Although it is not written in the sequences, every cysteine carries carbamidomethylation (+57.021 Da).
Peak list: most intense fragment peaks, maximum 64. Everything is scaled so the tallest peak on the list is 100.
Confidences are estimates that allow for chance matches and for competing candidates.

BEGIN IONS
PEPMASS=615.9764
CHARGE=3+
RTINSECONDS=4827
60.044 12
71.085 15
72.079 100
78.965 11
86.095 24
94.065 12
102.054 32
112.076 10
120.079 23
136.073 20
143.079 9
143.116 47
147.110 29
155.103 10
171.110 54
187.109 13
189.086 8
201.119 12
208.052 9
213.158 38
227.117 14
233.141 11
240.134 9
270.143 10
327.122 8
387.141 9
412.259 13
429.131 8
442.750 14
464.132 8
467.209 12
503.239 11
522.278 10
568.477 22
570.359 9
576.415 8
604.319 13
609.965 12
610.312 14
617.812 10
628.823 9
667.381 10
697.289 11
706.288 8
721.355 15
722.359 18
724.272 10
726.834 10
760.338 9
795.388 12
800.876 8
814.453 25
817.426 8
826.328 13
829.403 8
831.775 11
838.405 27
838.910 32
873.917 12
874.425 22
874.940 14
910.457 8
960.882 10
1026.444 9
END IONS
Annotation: {"y1": 147.110, "y6": 667.381, "y7": 814.453, "y12^2+": 721.355, "y14^2+": 838.405, "y15^2+": 873.917, "b2": 171.110, "y14-18^2+": 829.403, "b3-18": 240.134, "a2": 143.116, "precursor-18^3+": 609.965, "precursor-17^3+": 610.312, "internal VL": 213.158, "Imm-S": 60.044, "Imm-V": 72.079, "Imm-L/I": 86.095, "Imm-F": 120.079, "Imm-Y": 136.073, "y14^2+ isotope": 838.910, "y15^2+ isotope": 874.425}
Rank 1: VASFSYYDVFGNVLHK
Confidence: 90%
Chemical formula: C88H124N20O24
Calculated mass: 1844.9097 Da
Precursor mass error: -1.3 ppm
Matched intensity: 52%
Bonds covered: 6 of 15
Source protein: Purple acid phosphatase (L484_019286, W9SG88)
Position in protein: 313-328
Residues the ladder does not order: S3-F4, S5-V9, G11-H15

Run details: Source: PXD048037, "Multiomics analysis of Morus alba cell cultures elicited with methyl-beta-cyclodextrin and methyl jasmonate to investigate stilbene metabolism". Organism: Morus alba. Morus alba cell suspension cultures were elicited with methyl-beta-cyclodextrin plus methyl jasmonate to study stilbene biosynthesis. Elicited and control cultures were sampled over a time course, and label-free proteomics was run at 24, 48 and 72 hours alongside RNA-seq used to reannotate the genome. The sample: material: suspension culture cells; extract: total protein, phenol extraction, tryptic digest. Proteolysis was carried out with trypsin. Fragmentation was carried out by CID, with 6550 iFunnel Q-TOF LC/MS as the instrument.